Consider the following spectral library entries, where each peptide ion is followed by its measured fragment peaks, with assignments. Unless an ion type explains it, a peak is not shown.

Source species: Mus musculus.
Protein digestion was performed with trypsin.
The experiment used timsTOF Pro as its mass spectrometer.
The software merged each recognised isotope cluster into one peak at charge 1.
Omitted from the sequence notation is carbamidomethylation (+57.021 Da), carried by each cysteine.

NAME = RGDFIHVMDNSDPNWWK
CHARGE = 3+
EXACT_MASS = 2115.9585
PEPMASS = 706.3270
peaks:
413.223   24 b7^2 / 519.268   26 y3 / 589.317   15 b5 / 700.324   21 precursor-18^3 / 726.364   100 b6
730.362   65 y5 / 827.372   23 y6-18 / 828.360   13 y6-17 / 845.389   19 y6 / 892.881   19 b15^2
1046.477   21 y8 / 1387.606   90 b12 / 1598.704   63 b14
$$$$
Confidence: confident, 99%